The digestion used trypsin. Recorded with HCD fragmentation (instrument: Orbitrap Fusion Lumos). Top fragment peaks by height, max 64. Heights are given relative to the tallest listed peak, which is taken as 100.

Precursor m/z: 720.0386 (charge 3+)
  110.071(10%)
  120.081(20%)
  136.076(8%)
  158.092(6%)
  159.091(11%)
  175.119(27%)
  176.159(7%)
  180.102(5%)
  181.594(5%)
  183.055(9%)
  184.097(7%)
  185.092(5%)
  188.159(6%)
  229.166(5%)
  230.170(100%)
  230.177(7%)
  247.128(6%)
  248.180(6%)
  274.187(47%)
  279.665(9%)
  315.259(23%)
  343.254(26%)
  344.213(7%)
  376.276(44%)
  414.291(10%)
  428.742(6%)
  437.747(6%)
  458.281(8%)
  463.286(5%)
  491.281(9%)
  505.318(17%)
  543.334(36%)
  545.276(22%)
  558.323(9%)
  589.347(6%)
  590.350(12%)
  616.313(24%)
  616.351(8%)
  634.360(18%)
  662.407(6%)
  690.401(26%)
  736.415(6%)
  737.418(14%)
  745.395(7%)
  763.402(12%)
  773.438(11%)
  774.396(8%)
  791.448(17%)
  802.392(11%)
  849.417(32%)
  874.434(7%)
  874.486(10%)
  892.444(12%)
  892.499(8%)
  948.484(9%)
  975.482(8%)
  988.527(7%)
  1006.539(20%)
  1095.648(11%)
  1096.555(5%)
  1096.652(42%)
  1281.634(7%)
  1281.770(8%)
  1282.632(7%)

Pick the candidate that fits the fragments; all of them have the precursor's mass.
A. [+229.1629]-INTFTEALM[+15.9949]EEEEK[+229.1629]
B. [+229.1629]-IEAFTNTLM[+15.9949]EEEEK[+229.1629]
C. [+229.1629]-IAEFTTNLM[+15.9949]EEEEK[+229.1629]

Option C. b and y ions matched: 7 for A, 10 for B and 12 for C.

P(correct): 99%
Assigned peaks: 376.276: y1, 505.318: y2, 634.360: y3, 763.402: y4, 892.444: y5, 343.254: b1, 414.291: b2, 543.334: b3, 690.401: b4, 791.448: b5, 892.499: b6, 1006.539: b7, 616.351: y3-H2O, 745.395: y4-H2O, 874.434: y5-H2O, 975.482: y6-CH4SO, 773.438: b5-H2O, 874.486: b6-H2O, 988.527: b7-H2O, 315.259: a1, 662.407: a4, 120.081: F immonium, 230.170: whole tag